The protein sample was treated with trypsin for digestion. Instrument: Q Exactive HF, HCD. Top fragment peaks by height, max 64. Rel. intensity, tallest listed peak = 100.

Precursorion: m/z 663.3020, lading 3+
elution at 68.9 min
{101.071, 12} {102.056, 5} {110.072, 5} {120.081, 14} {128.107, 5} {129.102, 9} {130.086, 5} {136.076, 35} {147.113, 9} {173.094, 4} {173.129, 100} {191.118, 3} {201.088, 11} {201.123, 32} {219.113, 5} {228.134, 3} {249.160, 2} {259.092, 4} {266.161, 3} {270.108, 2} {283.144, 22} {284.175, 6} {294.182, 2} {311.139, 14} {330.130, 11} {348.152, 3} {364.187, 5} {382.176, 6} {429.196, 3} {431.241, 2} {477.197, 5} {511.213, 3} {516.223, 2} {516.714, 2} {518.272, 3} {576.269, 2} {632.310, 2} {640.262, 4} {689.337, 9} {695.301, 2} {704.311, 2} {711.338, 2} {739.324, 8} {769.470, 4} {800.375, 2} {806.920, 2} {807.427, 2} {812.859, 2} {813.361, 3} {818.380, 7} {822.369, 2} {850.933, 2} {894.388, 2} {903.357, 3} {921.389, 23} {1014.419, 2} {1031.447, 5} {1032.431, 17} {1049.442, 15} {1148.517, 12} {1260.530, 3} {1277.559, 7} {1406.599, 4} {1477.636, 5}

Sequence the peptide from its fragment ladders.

Since the precursor at m/z 663.3020 has charge 3+, its neutral mass is 1986.884 Da.

Take water plus a proton (19.018) as the start and read the y series from the C-terminus:
y1 147.113: +128.095 = K
y2 284.175: +137.062 = H
y3 431.241: +147.066 = F
y4 518.272: +87.031 = S
y5 632.310: +114.038 = N
y6 689.337: +57.027 = G
y7 818.380: +129.043 = E
y8 921.389: +103.009 = C
y9 1049.442: +128.053 = Q
y10 1148.517: +99.075 = V
y11 1277.559: +129.042 = E
y12 1406.599: +129.040 = E
y13 1477.636: +71.037 = A
MH+ minus the last y ion: 510.26 = an unassigned stretch

b series, N-terminal residue first, counted from a proton (1.007):
b2 201.123: +200.116 = perhaps L/I + S, or T + V (order unknown)
b3 364.187: +163.064 = Y
b 711.338: +347.151 = an unassigned stretch

Across the two ladders, b 364.187 to the complement of y 1477.636: 147.08 = F

These singly charged ions give only part of the sequence: [200.116 Da]YFAEEVQCEGNSFHK.

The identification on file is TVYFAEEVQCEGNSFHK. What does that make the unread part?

TV weighs 200.116, for the gap of 200.116.
The peptide's calculated mass is 1986.878 Da.

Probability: 0.99
Ion assignments: imm(Q) = 101.071, imm(E) = 102.056, imm(H) = 110.072, imm(F) = 120.081, y1-H2O = 129.102, y1-NH3 = 130.086, imm(Y) = 136.076, y1 = 147.113, internal AE-CO = 173.094, a2 = 173.129, internal FA-CO = 191.118, internal AE = 201.088, b2 = 201.123, internal FA = 219.113, internal VQ = 228.134, internal EE = 259.092, y2-H2O = 266.161, internal YF-CO = 283.144, y2 = 284.175, internal YF = 311.139, internal AEE = 330.130, b3 = 364.187, internal YFA = 382.176, internal AEEV = 429.196, y3 = 431.241, internal FAEE = 477.197, y9-H2O 2+ = 516.223, y9-NH3 2+ = 516.714, y4 = 518.272, y5 = 632.310, y6 = 689.337, b6 = 711.338, y13 2+ = 739.324, y7-H2O = 800.375, y14 2+ = 812.859, y14 2+ M+1 = 813.361, y7 = 818.380, b7-H2O = 822.369, y15 2+ = 894.388, y8 = 921.389, y9-H2O = 1031.447, y9 = 1049.442, y10 = 1148.517, y11-NH3 = 1260.530, y11 = 1277.559, y12 = 1406.599, y13 = 1477.636